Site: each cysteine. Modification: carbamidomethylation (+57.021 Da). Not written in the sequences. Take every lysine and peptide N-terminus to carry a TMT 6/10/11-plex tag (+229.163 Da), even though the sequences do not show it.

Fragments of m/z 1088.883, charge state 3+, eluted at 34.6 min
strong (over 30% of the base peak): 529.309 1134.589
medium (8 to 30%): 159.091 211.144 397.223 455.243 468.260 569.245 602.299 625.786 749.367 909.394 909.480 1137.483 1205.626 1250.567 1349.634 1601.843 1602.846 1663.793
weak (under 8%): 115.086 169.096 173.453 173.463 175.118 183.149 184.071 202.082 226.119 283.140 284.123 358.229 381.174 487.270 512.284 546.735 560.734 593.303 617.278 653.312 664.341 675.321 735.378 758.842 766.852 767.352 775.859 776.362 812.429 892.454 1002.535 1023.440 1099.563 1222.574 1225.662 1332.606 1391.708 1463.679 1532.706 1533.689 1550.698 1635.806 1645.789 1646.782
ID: QEDFCNNLVNSLPLWAPQPPADPGSLR, 99%
Modifications: only the fixed ones
Formula: C142[13C]4H223N38[15N]O44S
Monoisotopic mass: 3263.6236 Da
Share of listed intensity explained: 81%
Order taken from the database: P13-L14, P17-Q18, P20-D22, P23-L26
What each peak is: 159.091 (immonium W) | 169.096 (internal AP) | 175.118 (y1) | 183.149 (internal LP-CO) | 184.071 (internal NS-H2O) | 202.082 (internal NS) | 211.144 (internal LP) | 226.119 (internal PQ) | 284.123 (internal PAD) | 358.229 (b1) | 381.174 (internal PPAD) | 397.223 (internal PLW) | 455.243 (y9(2+)) | 468.260 (internal PLWA) | 487.270 (b2) | 512.284 (y5-NH3) | 529.309 (y5) | 602.299 (b3) | 749.367 (b4) | 812.429 (y8) | 892.454 (y9-NH3) | 909.394 (b5) | 909.480 (y9) | 1023.440 (b6) | 1134.589 (y11) | 1137.483 (b7) | 1205.626 (y12) | 1222.574 (a8) | 1250.567 (b8) | 1332.606 (b9-NH3) | 1349.634 (b9) | 1391.708 (y13) | 1463.679 (b10) | 1532.706 (b11-H2O) | 1533.689 (b11-NH3) | 1550.698 (b11) | 1601.843 (y15) | 1602.846 (y15 isotope) | 1635.806 (a12) | 1645.789 (b12-H2O) | 1646.782 (b12-NH3) | 1663.793 (b12)

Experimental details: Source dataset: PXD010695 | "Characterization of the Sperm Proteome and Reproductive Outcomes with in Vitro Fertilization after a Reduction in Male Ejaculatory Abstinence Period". In terms of species, the sample is from Homo sapiens. Sample conditions: material: sperm from semen; clinical group: normal. Proteolytic enzyme: trypsin. MS2 spectra: HCD, acquired on Orbitrap Fusion.